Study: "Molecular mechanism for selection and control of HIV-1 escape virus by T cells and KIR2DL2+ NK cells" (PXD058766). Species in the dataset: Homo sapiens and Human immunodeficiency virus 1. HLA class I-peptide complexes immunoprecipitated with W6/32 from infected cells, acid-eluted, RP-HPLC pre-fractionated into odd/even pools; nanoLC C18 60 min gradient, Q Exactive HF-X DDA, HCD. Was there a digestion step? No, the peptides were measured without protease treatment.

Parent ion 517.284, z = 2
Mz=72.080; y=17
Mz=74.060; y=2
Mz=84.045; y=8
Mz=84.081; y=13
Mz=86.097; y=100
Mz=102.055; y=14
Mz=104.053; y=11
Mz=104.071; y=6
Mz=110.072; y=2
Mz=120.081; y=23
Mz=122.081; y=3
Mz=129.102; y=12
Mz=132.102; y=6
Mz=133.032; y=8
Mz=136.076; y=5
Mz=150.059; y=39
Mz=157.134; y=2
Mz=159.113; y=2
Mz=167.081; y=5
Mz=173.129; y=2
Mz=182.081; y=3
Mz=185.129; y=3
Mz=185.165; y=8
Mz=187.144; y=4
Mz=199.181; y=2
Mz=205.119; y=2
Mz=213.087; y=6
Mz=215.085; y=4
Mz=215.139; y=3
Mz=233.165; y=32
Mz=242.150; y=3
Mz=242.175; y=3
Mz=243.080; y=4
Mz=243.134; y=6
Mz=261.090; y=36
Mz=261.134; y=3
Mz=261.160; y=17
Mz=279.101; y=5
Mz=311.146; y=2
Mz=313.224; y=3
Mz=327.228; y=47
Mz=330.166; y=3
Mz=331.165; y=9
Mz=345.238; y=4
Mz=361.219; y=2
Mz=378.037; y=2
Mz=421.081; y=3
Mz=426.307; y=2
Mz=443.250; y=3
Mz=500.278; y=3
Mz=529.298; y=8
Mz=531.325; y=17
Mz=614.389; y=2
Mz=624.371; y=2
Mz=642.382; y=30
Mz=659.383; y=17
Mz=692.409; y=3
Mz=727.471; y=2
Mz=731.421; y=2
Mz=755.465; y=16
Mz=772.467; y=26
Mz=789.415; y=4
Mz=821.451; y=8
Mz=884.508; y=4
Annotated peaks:
y1 150.059
y2 279.101
b3 313.224
b5 529.298
b6 642.382
b7 755.465
b8 884.508
y2-H2O 261.090
b6-H2O 624.371
a6 614.389
a7 727.471
int(ITD) 330.166
int(ITDI) 443.250
immonium T 74.060
immonium E-H2O 84.045
immonium K-NH3 84.081
immonium L/I 86.097
immonium E 102.055
immonium M 104.053
Suggested sequence: KAITDIIEM, probability 0.99
Modified residues: none
Theoretical neutral mass: 1032.5525 Da
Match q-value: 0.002
Protein match: Rab5 GDP/GTP exchange factor (RABGEF1, Q9UJ41)
Stretches of unproven order: K1-I3, T4-D5